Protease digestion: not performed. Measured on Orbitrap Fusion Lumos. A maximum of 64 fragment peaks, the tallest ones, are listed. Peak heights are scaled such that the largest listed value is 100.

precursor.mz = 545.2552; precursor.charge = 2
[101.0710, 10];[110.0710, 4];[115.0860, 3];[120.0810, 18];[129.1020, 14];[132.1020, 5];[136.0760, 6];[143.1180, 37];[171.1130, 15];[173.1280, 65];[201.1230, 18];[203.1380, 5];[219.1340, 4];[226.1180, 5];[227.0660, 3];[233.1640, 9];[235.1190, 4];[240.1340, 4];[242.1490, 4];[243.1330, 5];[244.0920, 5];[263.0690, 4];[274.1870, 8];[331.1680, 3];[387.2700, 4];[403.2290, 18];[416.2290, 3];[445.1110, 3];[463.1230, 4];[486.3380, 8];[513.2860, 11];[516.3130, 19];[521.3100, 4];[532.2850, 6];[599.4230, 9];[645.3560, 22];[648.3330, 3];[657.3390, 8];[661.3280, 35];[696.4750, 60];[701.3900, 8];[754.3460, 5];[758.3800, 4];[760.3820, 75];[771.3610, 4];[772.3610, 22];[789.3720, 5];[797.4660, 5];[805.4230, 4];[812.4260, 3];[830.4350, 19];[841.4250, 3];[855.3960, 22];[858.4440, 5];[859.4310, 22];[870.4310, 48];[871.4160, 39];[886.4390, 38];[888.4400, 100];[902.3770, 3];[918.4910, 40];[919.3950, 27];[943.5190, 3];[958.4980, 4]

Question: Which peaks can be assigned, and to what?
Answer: {"y1 +L": 132.1020, "y3 +HF": 416.2290, "y4 +P": 513.2860, "y6 +GS": 657.3390, "y7 +D": 772.3610, "y8 +M(+15.99)": 919.3950, "b2 +GL": 171.1130, "y7-H2O": 754.3460, "y8-CH4SO": 855.3960, "a2": 143.1180, "Imm-H": 110.0710, "Imm-F": 120.0810}

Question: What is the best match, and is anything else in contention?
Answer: GLM(+15.99)DGSPHFL
Reliability: 99%

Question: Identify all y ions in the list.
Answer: y1, y3, y4, y6, y7 and y8.